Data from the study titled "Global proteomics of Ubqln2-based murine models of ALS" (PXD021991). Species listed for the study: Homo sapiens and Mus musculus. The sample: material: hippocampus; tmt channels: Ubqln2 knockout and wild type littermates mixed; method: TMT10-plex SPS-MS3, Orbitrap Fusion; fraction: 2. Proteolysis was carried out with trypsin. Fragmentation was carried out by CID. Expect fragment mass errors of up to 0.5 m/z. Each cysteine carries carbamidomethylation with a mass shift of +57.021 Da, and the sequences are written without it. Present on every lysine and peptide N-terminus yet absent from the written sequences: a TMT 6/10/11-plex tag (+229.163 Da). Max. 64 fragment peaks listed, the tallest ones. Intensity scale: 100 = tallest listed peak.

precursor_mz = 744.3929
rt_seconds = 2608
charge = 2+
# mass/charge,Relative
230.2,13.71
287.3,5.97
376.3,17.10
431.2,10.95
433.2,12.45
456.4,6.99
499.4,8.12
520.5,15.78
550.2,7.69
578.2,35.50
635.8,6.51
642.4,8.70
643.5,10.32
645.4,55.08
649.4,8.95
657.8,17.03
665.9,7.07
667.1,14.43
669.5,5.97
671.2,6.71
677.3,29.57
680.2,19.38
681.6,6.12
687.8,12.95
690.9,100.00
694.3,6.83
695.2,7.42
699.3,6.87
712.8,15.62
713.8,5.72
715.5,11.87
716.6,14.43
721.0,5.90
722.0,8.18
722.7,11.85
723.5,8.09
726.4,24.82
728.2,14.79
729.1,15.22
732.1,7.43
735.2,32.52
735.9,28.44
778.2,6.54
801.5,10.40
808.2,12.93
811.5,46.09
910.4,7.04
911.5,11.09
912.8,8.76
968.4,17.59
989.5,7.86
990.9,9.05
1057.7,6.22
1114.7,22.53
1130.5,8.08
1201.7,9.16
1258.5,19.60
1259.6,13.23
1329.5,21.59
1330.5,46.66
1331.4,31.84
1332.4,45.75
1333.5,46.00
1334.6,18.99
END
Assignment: GSGFVMCSGK
Probability: 0.99
Modified residues: only the fixed ones
Molecular formula: C58[13C]8H108N14[15N]2O18S2
Calculated mass: 1486.7678 Da
Error: +2.3 ppm
Matched intensity: 28%
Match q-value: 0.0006
Neutral mass: 1486.771 Da
Order taken from the database: none
Labelled peaks: b1 at 287.3, y1 at 376.3, b3 at 431.2, y2 at 433.2, y3 or y7-H2O++ at 520.5, a4 at 550.2, b4 at 578.2, a5 at 649.4, b5 at 677.3, y4 at 680.2, p-H2O++ at 735.2, y5 at 811.5, y6 at 910.4, b7 at 968.4, y7 at 1057.7, y8 at 1114.7, y9 at 1201.7